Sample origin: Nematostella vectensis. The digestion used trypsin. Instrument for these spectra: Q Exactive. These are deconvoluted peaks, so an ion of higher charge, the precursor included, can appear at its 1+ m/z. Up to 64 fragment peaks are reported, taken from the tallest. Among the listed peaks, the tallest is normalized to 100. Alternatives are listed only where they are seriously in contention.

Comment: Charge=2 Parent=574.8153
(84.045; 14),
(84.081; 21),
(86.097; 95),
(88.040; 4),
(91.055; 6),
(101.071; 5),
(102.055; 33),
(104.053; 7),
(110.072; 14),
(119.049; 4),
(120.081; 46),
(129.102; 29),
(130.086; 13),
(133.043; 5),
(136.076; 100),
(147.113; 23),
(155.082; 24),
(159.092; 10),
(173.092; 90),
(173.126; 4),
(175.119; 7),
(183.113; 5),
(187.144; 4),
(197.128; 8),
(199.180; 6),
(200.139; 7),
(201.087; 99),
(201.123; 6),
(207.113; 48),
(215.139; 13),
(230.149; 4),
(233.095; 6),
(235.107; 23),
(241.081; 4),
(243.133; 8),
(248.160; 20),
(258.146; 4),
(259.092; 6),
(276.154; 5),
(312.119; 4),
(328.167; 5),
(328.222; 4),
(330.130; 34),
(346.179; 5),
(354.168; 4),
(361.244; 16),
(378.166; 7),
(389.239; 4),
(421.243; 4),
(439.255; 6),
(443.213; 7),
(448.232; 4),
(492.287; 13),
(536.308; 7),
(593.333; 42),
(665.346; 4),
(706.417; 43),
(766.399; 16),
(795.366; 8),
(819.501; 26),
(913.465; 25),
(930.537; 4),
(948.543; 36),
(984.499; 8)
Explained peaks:
* 147.113 = y1
* 248.160 = y2
* 361.244 = y3
* 492.287 = y4
* 593.333 = y5
* 706.417 = y6
* 819.501 = y7
* 948.543 = y8
* 201.087 = b2
* 330.130 = b3
* 443.213 = b4
* 129.102 = y1-H2O
* 130.086 = y1-NH3
* 230.149 = y2-H2O
* 930.537 = y8-H2O
* 312.119 = b3-H2O
* 984.499 = b9-H2O
* 173.092 = a2
* 187.144 = int. LT-CO
* 197.128 = int. LT-H2O
* 215.139 = int. LT
* 233.095 = int. TM
* 241.081 = int. EE-H2O
* 243.133 = int. EL
* 259.092 = int. EE
* 328.167 = int. LTM-H2O
* 328.222 = int. LLT
* 346.179 = int. LTM
* 84.045 = imm E-H2O
* 84.081 = imm K-NH3
* 86.097 = imm L/I
* 102.055 = imm E
* 104.053 = imm M
Candidates:
* AEELLTMLTK: firm, 99%
Modifications: none | Molecular formula: C50H89N11O17S | Mass error: +0.2 ppm | Matched intensity: 64% | Bonds covered: 8 of 9 | Measured neutral mass: 1147.616 Da | Order not fixed by the main ion series: A1-E2